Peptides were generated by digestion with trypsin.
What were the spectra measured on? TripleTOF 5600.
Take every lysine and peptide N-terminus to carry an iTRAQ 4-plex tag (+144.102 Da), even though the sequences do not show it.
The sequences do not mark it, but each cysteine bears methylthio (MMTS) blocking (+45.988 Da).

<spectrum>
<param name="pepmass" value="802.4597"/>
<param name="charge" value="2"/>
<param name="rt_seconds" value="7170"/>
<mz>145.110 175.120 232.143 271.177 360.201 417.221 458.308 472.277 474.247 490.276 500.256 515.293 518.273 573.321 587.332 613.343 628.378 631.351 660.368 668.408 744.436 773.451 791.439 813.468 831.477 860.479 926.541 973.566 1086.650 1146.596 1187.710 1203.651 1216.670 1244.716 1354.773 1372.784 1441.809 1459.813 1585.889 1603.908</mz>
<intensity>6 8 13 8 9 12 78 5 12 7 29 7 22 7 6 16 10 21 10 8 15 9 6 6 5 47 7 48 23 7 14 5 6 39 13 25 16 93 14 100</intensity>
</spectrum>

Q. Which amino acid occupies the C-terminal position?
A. Arginine [R].

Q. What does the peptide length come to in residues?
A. Residue count: 14.

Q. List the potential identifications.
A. SQGTIISLSDGILR (confidence 99%)

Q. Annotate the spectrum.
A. 145.110 whole tag | 175.120 y1 | 232.143 b1 | 271.177 y2-NH3 | 360.201 b2 | 417.221 b3 | 458.308 y4 | 490.276 a4 | 500.256 b4-H2O | 518.273 b4 | 613.343 b5-H2O | 631.351 b5 | 660.368 y6 | 744.436 b6 | 773.451 y7 | 813.468 b7-H2O | 831.477 b7 | 860.479 y8 | 926.541 b8-H2O | 973.566 y9 | 1086.650 y10 | 1146.596 b10 | 1187.710 y11 | 1203.651 b11 | 1244.716 y12 | 1354.773 y13-H2O | 1372.784 y13 | 1603.908 p

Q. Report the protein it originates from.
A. ATP synthase subunit alpha (atpA, B5ER44), residues 28 to 41.